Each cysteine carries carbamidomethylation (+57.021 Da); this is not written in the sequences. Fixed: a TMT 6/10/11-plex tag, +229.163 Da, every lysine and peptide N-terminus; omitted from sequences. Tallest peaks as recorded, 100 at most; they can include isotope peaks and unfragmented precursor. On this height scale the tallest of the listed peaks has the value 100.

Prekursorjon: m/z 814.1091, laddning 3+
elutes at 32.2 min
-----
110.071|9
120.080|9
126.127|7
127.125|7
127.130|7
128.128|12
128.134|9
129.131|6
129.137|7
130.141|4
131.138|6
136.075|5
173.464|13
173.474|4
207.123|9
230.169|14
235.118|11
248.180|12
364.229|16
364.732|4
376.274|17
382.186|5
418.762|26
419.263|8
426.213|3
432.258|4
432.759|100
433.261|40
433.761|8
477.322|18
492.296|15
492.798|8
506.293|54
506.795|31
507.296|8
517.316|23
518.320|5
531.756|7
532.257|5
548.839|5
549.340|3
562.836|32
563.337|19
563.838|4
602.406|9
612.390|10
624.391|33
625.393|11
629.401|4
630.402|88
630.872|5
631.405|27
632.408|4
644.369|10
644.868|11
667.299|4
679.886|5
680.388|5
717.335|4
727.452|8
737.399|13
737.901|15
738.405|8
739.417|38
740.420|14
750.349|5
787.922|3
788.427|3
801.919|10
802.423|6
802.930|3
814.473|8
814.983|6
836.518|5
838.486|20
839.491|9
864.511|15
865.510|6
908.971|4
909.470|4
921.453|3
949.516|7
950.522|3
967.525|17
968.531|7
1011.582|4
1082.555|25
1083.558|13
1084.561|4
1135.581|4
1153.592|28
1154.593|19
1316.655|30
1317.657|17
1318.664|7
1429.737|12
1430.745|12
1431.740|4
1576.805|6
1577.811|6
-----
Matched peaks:
110.071 imm(H)
120.080 imm(F)
126.127 tag reporter
127.125 tag reporter
127.130 tag reporter
128.128 tag reporter
128.134 tag reporter
129.131 tag reporter
129.137 tag reporter
130.141 tag reporter
131.138 tag reporter
136.075 imm(Y)
207.123 int PH-CO
230.169 whole tag
235.118 int PH
376.274 y1
382.186 int PHF
432.759 b6++
433.261 b6++ 13C
433.761 b6++ 13C2
477.322 y2
506.293 b7++
506.795 b7++ 13C
507.296 b7++ 13C2
517.316 b3
518.320 b3 13C
562.836 b8++
563.337 b8++ 13C
563.838 b8++ 13C2
602.406 a4
612.390 b4-H2O
624.391 y3
625.393 y3 13C
630.402 b4
631.405 b4 13C
632.408 b4 13C2
644.369 b9++
644.868 b9++ 13C
679.886 b10++
680.388 b10++ 13C
727.452 b5
737.399 b11++
737.901 b11++ 13C
738.405 b11++ 13C2
739.417 y4
740.420 y4 13C
801.919 b12++
802.423 b12++ 13C
802.930 b12++ 13C2
836.518 a6
838.486 y5
839.491 y5 13C
864.511 b6
865.510 b6 13C
908.971 b14++
909.470 b14++ 13C
949.516 y6-H2O
950.522 y6-H2O 13C
967.525 y6
968.531 y6 13C
1011.582 b7
1082.555 y7
1083.558 y7 13C
1084.561 y7 13C2
1135.581 y8-H2O
1153.592 y8
1154.593 y8 13C
1316.655 y9
1317.657 y9 13C
1318.664 y9 13C2
1429.737 y10
1430.745 y10 13C
1431.740 y10 13C2
1576.805 y11
1577.811 y11 13C
Suggested sequence: SLSIPHFLYADEVDFTK, 99%
Monoisotopic mass: 2439.3092 Da | Mass error: -1.5 ppm | Matched intensity: 86% | Cleavages seen: 14 of 16 | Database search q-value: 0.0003 | Precursor neutral mass: 2439.305 Da

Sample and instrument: Taxonomy: Thermochaetoides thermophila. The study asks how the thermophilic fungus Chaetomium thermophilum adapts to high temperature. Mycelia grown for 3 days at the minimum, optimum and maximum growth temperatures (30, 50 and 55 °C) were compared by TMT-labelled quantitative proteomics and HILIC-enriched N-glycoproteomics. Recorded for this sample: strain: CGMCC 3.17990; material: mycelium; medium: CCM medium; time: 3 days growth; temperature: 30, 50 and 55 °C mixed in one TMT set; fraction: 8. Enzyme used for proteolysis: trypsin. Instrument = Q Exactive Plus; fragmentation = HCD.